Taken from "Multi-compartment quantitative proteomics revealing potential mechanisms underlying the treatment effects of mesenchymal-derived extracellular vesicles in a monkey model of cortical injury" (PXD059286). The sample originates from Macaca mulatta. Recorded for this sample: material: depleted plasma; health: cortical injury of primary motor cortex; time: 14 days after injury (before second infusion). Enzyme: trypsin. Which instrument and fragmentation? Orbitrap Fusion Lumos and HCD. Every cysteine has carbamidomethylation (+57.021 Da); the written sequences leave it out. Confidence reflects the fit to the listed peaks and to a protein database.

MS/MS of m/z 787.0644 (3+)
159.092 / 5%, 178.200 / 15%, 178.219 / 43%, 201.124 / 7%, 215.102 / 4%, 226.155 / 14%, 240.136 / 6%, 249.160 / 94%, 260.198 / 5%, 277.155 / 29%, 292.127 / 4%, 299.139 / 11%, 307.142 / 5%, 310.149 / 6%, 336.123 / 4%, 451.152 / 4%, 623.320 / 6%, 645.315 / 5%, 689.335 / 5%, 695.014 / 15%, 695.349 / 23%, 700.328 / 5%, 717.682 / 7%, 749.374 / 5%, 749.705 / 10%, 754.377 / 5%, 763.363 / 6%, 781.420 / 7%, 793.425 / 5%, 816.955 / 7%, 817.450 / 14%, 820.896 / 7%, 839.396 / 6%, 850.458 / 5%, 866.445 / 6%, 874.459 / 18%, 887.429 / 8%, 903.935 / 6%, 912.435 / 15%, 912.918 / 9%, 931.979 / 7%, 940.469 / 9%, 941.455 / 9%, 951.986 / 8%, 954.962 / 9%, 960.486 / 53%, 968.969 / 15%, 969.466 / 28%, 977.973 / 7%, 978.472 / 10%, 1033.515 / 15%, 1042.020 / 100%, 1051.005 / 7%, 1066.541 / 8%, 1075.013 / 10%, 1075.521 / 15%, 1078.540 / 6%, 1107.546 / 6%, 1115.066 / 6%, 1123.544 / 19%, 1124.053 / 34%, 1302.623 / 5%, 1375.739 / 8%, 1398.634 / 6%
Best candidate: LYYGDDEKYFRKPYNFLK 99%
Molecular formula: C114H159N25O30
Calculated mass: 2358.1685 Da
Matched intensity: 56%
Bond coverage: 9 of 17
Measured neutral mass: 2358.171 Da
Assignments: {"internal-KP": 226.155, "a2": 249.160, "y2": 260.198, "b2": 277.155, "y16+++": 695.014, "y16+++ iso1": 695.349, "y17+++": 749.374, "y17+++ iso1": 749.705, "y6": 781.420, "y12++": 816.955, "y12++ iso1": 817.450, "y13++": 874.459, "y14++": 931.979, "y15-NH3++": 951.986, "y15++": 960.486, "y16-NH3++": 1033.515, "y16++": 1042.020, "y17++": 1123.544, "y17++ iso1": 1124.053, "y10": 1375.739}